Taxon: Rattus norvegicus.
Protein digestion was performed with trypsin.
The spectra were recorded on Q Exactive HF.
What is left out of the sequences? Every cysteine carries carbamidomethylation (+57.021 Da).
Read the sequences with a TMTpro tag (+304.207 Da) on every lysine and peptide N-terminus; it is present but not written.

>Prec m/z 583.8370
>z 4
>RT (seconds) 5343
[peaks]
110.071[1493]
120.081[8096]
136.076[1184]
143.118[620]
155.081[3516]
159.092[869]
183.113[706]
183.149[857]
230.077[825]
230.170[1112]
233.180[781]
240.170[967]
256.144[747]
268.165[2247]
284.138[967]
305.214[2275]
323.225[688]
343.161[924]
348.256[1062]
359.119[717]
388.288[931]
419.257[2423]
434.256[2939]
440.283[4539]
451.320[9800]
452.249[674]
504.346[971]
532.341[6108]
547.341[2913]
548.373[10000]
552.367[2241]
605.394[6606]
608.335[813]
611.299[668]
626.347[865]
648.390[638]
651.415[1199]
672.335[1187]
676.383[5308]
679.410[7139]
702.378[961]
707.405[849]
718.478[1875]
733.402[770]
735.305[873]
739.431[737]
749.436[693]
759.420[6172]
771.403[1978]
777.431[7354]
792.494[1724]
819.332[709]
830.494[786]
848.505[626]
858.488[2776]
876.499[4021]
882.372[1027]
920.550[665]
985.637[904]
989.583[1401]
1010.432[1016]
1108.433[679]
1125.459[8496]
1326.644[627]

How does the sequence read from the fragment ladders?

The uncharged mass of the precursor at m/z 583.8370 (4+) is 2331.319 Da.

y series, reading in from the C-terminus, initial value water plus a proton (19.018):
y1 451.320: +432.302 = K(+304.21)
y2 548.373: +97.053 = P
y3 605.394: +57.021 = G
y4 718.478: +113.084 = L/I
y? 985.637: +267.159 = a gap of unknown composition
Intact peptide (MH+) less the final y ion: 1346.69 = a gap of unknown composition

Reading the b ions from the N-terminus, with a proton (1.007) as the start:
b1 434.256: +433.249 = E with the terminal +304.21
b2 547.341: +113.085 = L/I
b3 676.383: +129.042 = E
b4 777.431: +101.048 = T
b5 876.499: +99.068 = V
b6 989.583: +113.084 = L/I

Across the two ladders, b 989.583 to the complement of y 985.637: 358.11 = a gap of unknown composition

These singly charged ions give only part of the sequence: ELETVL<358.11><267.159>LGPK. L stands for leucine or isoleucine, which have the same mass.

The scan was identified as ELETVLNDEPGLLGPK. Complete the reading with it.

NDE weighs 358.112, for the gap of 358.11.
PGL weighs 267.158, for the gap of 267.159.
The peptide's calculated mass is 2331.318 Da.

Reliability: 99%
Ions assigned: 155.081 [int(PG)]; 230.077 [int(ND)]; 268.165 [int(PGL)]; 305.214 [tag ion]; 343.161 [int(LND)]; 359.119 [int(NDE)]; 434.256 [b1]; 451.320 [y1]; 547.341 [b2]; 548.373 [y2]; 605.394 [y3]; 648.390 [a3]; 676.383 [b3]; 718.478 [y4]; 749.436 [a4]; 759.420 [b4-H2O]; 777.431 [b4]; 848.505 [a5]; 858.488 [b5-H2O]; 876.499 [b5]; 985.637 [y7]; 989.583 [b6]